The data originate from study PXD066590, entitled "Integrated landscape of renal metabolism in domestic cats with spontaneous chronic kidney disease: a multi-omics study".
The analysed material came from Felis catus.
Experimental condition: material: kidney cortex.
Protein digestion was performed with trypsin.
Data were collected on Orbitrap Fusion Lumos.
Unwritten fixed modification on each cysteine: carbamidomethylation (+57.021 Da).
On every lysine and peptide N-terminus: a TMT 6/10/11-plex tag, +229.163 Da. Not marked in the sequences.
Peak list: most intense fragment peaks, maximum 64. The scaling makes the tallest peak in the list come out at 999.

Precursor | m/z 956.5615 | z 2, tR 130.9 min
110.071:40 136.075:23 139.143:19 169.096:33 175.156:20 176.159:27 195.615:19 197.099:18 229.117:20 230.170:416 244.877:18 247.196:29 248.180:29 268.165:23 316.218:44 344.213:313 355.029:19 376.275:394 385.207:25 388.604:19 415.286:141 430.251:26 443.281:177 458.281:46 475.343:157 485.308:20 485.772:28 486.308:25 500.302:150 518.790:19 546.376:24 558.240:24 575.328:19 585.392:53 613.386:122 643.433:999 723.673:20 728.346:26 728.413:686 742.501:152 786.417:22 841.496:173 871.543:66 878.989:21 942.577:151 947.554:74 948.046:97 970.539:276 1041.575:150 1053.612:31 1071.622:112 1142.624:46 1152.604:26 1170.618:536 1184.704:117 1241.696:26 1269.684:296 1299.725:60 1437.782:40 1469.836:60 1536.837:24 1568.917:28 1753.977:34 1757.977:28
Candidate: NVGLDIEAEVPAVK 99%
Modified residues: only the fixed ones | Elemental formula: C80[13C]8H148N18[15N]2O26 | Precursor error: +0.1 ppm | Matched intensity: 91% | Cleavages seen: 13 of 13 | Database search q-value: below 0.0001 | Neutral mass: 1911.108 Da | Stretches of unproven order: none
Assignments: 169.096 -> internal PA | 229.117 -> internal LD | 230.170 -> whole tag | 268.165 -> internal VPA | 316.218 -> a1 | 344.213 -> b1 | 376.275 -> y1 | 385.207 -> internal VGLD | 415.286 -> a2 | 443.281 -> b2 | 475.343 -> y2 | 500.302 -> b3 | 546.376 -> y3 | 585.392 -> a4 | 613.386 -> b4 | 643.433 -> y4 | 728.413 -> b5 | 742.501 -> y5 | 841.496 -> b6 | 871.543 -> y6 | 942.577 -> y7 | 947.554 -> precursor-H2O++ | 948.046 -> precursor-NH3++ | 970.539 -> b7 | 1041.575 -> b8 | 1053.612 -> y8-H2O | 1071.622 -> y8 | 1142.624 -> a9 | 1152.604 -> b9-H2O | 1170.618 -> b9 | 1184.704 -> y9 | 1241.696 -> a10 | 1269.684 -> b10 | 1299.725 -> y10 | 1437.782 -> b12 | 1469.836 -> y12 | 1536.837 -> b13 | 1568.917 -> y13